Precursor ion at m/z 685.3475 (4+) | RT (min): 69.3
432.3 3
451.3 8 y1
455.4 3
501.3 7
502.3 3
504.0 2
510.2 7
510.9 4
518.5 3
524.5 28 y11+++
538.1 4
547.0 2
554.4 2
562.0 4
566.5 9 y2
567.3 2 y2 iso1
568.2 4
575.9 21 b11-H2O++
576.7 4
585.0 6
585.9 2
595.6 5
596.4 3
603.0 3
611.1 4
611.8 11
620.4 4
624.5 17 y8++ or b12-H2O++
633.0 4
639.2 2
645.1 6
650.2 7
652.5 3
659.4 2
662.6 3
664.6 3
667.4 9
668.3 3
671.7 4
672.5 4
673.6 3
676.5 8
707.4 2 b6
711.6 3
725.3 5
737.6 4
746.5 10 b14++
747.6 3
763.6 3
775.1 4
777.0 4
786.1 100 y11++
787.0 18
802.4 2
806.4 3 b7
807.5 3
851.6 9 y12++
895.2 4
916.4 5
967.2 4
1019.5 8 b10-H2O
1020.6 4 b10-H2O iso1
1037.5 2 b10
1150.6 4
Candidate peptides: {"DHIIEVVGSSMPLIGDHQDEDK(tmtpro)": "99%"}
PTMs: a TMTpro tag on K22
Elemental formula: C111[13C]7H189N29[15N]2O41S
Monoisotopic mass: 2737.3553 Da
Mass error: +2.0 ppm
Backbone bonds with an ion: 7 of 21
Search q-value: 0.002
Observed mass: 2737.361 Da

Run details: The biological source of the sample is Homo sapiens. Recorded for this sample: material: retina (macular punch inferior to fovea); mixed in multiplex: post-mortem interval 12 h and 18 h, 7 donors; fraction: high pH fraction 20% acetonitrile. Peptides were generated by digestion with trypsin. The spectra come from Orbitrap Eclipse, and fragmentation was by CID. Fragment masses are of low resolution, good to about 0.5 m/z.